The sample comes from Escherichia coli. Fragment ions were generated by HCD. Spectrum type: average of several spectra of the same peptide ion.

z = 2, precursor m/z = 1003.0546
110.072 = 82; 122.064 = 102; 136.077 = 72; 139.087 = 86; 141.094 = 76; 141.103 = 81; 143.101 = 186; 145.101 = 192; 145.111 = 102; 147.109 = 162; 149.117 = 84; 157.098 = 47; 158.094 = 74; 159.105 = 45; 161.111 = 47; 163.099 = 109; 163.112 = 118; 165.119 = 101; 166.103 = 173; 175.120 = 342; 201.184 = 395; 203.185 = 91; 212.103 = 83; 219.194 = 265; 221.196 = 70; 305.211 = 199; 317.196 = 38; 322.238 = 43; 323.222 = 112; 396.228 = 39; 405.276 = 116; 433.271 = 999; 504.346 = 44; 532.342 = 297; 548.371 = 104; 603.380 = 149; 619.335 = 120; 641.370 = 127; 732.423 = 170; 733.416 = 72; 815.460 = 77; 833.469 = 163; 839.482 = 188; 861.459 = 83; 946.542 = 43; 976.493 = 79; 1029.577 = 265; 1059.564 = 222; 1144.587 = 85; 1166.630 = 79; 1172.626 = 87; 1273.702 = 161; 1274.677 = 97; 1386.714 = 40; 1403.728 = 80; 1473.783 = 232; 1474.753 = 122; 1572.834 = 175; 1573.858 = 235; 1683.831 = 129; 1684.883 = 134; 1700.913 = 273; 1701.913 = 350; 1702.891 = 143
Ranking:
  (itraq8)-QVAETIGYPTPNLAAR (99%)
Chemical formula: C82[13C]7H145N24[15N]O27
Theoretical neutral mass: 2004.0947 Da
Backbone bonds with an ion: 10 of 15
Protein: Spermidine/putrescine-binding periplasmic protein (potD, P0AFK9)
Protein positions: 286-301
Organism: Escherichia coli
Peak annotations: b1 = 433.271, y1 = 175.120, b2 = 532.342, y15 M+1 = 1573.858, y14 = 1473.783, y10 = 1059.564, cleaved tag = 305.211, y8 = 839.482, y15 = 1572.834, b4 = 732.423, b5 = 833.469, y12 = 1273.702, b3 = 603.380, y6 = 641.370, a1 = 405.276, y11 = 1172.626, internal PN = 212.103, b8 = 1166.630, b5-H2O = 815.460, y1-NH3 = 158.094, b4 M+1 = 733.416, Imm-Y = 136.077, a2 = 504.346, b6 = 946.542, internal PNLA = 396.228, y3 = 317.196